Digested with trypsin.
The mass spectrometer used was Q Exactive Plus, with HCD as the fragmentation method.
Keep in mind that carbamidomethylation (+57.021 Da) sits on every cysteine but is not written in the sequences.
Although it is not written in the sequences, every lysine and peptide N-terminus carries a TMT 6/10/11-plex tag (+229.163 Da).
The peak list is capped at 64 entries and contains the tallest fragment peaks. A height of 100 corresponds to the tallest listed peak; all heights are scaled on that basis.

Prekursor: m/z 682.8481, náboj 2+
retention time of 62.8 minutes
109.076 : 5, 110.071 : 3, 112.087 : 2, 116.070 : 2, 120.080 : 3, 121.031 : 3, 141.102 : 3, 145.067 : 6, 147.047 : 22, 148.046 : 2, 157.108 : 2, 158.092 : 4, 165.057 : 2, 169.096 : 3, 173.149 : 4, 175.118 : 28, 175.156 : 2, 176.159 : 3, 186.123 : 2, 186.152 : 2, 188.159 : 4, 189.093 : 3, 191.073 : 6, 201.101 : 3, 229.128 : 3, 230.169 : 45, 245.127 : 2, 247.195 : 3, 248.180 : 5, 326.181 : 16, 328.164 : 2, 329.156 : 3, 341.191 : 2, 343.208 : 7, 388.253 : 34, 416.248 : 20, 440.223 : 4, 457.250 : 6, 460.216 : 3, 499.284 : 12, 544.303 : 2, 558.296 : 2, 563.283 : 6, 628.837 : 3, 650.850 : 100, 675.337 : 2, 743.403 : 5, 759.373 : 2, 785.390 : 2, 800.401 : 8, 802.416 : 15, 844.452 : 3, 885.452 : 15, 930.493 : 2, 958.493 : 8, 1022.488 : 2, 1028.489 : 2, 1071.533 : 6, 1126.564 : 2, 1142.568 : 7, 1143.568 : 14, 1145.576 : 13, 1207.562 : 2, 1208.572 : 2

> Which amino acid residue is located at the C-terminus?
Residue: arginine (R).

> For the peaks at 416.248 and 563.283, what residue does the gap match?
Difference 147.035, in line with methionine (M) with oxidation (residue mass 147.035).

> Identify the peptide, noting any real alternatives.
* WM[Oxidation]PFTNPAR, probability 0.99

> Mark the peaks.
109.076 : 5 [none], 110.071 : 3 [none], 112.087 : 2 [R-NH3 immonium], 116.070 : 2 [none], 120.080 : 3 [F immonium], 121.031 : 3 [none], 141.102 : 3 [none], 145.067 : 6 [none], 147.047 : 22 [none], 148.046 : 2 [none], 157.108 : 2 [y1-H2O], 158.092 : 4 [y1-NH3], 165.057 : 2 [none], 169.096 : 3 [none], 173.149 : 4 [none], 175.118 : 28 [y1], 175.156 : 2 [none], 176.159 : 3 [none], 186.123 : 2 [none], 186.152 : 2 [none], 188.159 : 4 [none], 189.093 : 3 [none], 191.073 : 6 [none], 201.101 : 3 [none], 229.128 : 3 [y4++], 230.169 : 45 [intact tag], 245.127 : 2 [none], 247.195 : 3 [none], 248.180 : 5 [none], 326.181 : 16 [y3-NH3], 328.164 : 2 [none], 329.156 : 3 [none], 341.191 : 2 [none], 343.208 : 7 [y3], 388.253 : 34 [a1], 416.248 : 20 [b1], 440.223 : 4 [y4-NH3], 457.250 : 6 [y4], 460.216 : 3 [internal-PFTN], 499.284 : 12 [b2-CH4SO], 544.303 : 2 [none], 558.296 : 2 [y5], 563.283 : 6 [b2], 628.837 : 3 [none], 650.850 : 100 [precursor-CH4SO++], 675.337 : 2 [none], 743.403 : 5 [b4-CH4SO], 759.373 : 2 [none], 785.390 : 2 [y7-NH3], 800.401 : 8 [none], 802.416 : 15 [y7], 844.452 : 3 [b5-CH4SO], 885.452 : 15 [y8-CH4SO], 930.493 : 2 [none], 958.493 : 8 [b6-CH4SO], 1022.488 : 2 [b6], 1028.489 : 2 [none], 1071.533 : 6 [none], 1126.564 : 2 [none], 1142.568 : 7 [none], 1143.568 : 14 [none], 1145.576 : 13 [none], 1207.562 : 2 [none], 1208.572 : 2 [none]

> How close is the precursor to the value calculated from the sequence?
m/z calculated: 682.8528. Resulting error: -6.8 ppm.

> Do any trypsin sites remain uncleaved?
No, none.

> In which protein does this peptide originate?
DNA methyltransferase 1-associated protein 1 (Dmap1, Q9JI44), residues 97 to 105.